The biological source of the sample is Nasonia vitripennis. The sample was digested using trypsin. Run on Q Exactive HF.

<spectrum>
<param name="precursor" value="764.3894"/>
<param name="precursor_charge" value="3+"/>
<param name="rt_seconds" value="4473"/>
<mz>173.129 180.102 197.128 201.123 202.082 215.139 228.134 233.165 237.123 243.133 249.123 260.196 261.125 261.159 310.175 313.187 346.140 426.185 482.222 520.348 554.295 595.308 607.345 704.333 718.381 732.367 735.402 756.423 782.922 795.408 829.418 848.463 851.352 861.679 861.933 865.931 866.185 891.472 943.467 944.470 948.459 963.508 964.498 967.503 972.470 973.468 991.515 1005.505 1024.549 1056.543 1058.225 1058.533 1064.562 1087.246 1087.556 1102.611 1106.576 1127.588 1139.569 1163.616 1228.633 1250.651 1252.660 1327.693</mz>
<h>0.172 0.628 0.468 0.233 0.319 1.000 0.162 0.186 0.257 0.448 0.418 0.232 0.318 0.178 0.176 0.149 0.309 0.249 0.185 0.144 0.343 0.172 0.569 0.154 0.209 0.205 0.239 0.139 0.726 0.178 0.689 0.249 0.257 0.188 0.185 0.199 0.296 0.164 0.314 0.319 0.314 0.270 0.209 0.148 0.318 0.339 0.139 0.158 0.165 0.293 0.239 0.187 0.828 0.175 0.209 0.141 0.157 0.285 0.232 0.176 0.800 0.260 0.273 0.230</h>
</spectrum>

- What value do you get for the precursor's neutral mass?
  2290.146 Da. Working: subtract the proton mass 1.00728 from the m/z, then multiply by 3.

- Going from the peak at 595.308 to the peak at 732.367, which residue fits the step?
  The observed gap, 137.059, agrees with the residue mass of histidine (H), 137.059.

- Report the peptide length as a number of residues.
  The peptide has 20 residues.

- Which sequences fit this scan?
  1. IM[Oxidation]NESLM[Oxidation]LVTALNPHIGYDK (confidence 90%)

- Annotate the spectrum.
  197.128 [b2-CH4SO] | 261.125 [b2] | 482.222 [y4] | 595.308 [y5] | 704.333 [b6] | 732.367 [y6] | 829.418 [y7] | 851.352 [b7] | 943.467 [y8] | 944.470 [y8 isotope] | 1056.543 [y9] | 1127.588 [y10] | 1228.633 [y11] | 1327.693 [y12]
Likely co-fragmented peptide: EFSVTDIQPYSIK/2 at m/z 763.89, with 260.196 [y2] | 607.345 [y5] | 735.402 [y6] | 963.508 [y8] | 1064.562 [y9]